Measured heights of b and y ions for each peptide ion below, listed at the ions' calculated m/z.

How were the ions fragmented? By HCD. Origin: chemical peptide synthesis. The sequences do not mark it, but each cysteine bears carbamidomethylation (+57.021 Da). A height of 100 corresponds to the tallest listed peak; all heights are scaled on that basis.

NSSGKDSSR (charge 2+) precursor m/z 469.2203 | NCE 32
1) 175.119,16 = y1
2) 202.082,39 = b2
3) 262.151,5 = y2
4) 289.114,3 = b3
5) 296.656,9 = y5²⁺
6) 325.167,18 = y6²⁺
7) 346.136,2 = b4
8) 349.183,39 = y3
9) 368.683,66 = y7²⁺
10) 412.199,100 = y8²⁺
11) 464.210,70 = y4
12) 589.258,5 = b6
13) 592.305,19 = y5
14) 649.326,73 = y6
15) 736.358,91 = y7
16) 763.322,1 = b8
17) 823.390,17 = y8

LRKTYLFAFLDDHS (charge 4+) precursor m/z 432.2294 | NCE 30
1) 106.050,3 = y1
2) 243.109,33 = y2
3) 270.192,2 = b2
4) 293.627,7 = y5²⁺
5) 358.136,22 = y3
6) 388.245,5 = b6²⁺
7) 461.779,17 = b7²⁺
8) 473.163,100 = y4
9) 497.298,28 = b8²⁺
10) 570.832,7 = b9²⁺
11) 586.247,44 = y5
12) 662.398,3 = b5
13) 733.315,4 = y6
14) 775.482,9 = b6
15) 922.551,9 = b7
16) 993.588,10 = b8

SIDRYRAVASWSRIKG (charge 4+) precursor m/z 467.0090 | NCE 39
1) 201.123,35 = b2
2) 204.134,45 = y2
3) 317.218,8 = y3
4) 373.719,10 = y6²⁺
5) 396.212,57 = b6²⁺
6) 431.730,47 = b7²⁺
7) 452.754,13 = y8²⁺
8) 473.319,18 = y4
9) 481.264,74 = b8²⁺
10) 516.783,88 = b9²⁺
11) 516.939,100 = b13³⁺
12) 537.806,9 = y10²⁺
13) 554.634,21 = b14³⁺
14) 560.299,90 = b10²⁺
15) 560.352,78 = y5
16) 597.332,17 = b15³⁺
17) 696.855,21 = b12²⁺
18) 746.431,26 = y6
19) 833.463,25 = y7

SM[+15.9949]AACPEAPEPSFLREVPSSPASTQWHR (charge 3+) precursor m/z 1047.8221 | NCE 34
1) 175.119,39 = y1
2) 235.075,68 = b2
3) 306.112,100 = b3
4) 312.178,7 = y2
5) 377.149,48 = b4
6) 498.257,6 = y3
7) 537.180,11 = b5
8) 627.305,5 = y11²⁺
9) 676.839,3 = y12²⁺
10) 814.395,3 = y6
11) 819.411,3 = y14²⁺
12) 834.312,2 = b8
13) 885.433,3 = y7
14) 949.487,5 = y16²⁺
15) 982.485,15 = y8
16) 1041.529,37 = y18²⁺
17) 1069.517,5 = y9
18) 1154.577,44 = y20²⁺
19) 1156.549,5 = y10
20) 1190.096,23 = y21²⁺
21) 1253.602,33 = y11
22) 1254.617,35 = y22²⁺
23) 1303.143,59 = y23²⁺
24) 1352.671,8 = y12
25) 1383.159,12 = y24²⁺
26) 1418.677,5 = y25²⁺
27) 1481.713,3 = y13

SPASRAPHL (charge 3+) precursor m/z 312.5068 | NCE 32
1) 132.102,49 = y1
2) 185.092,14 = b2
3) 269.161,54 = y2
4) 340.696,13 = y6²⁺
5) 366.214,31 = y3
6) 376.214,100 = y7²⁺
7) 424.741,11 = y8²⁺
8) 437.251,8 = y4
9) 499.262,4 = b5
10) 570.299,9 = b6
11) 680.384,45 = y6
12) 751.421,69 = y7